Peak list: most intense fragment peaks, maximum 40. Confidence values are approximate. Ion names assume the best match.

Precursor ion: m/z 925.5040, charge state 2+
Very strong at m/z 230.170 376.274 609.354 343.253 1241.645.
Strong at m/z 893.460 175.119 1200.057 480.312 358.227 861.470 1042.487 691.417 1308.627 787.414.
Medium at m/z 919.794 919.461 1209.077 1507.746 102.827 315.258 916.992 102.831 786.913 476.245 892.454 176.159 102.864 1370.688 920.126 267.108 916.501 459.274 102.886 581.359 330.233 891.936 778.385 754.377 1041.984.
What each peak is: 230.170 intact tag, 609.354 b3, 343.253 b1, 1241.645 y11, 175.119 y1, 480.312 b2, 1507.746 y13, 315.258 a1, 916.992 precursor-NH3 2+, 476.245 y4, 1370.688 y12, 916.501 precursor-H2O 2+, 581.359 a3, 754.377 y13 2+
Possible sequences: {"[+229.1629]-LHEPNQILAETAER": "90%"}
Elemental formula: C77[13C]4H133N22[15N]O26 | Calculated mass: 1848.9897 Da | Precursor mass error: +2.0 ppm | Intensity explained: 45% | Backbone bonds with an ion: 5 of 13 | Source protein: GAF domain-containing protein (DQK91_14650, A0A6P1ZEV7) | Residues: 48-61 | Protein's organism: Oceanidesulfovibrio marinus | Residues whose order the peaks leave open: P4-E10, T11-E13

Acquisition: The origin of the sample is Oceanidesulfovibrio marinus. Conditions of this sample: run type: fraction series; strain: CS1; material: cells. The digest was prepared with trypsin. Data were collected with HCD fragmentation on Q Exactive Plus.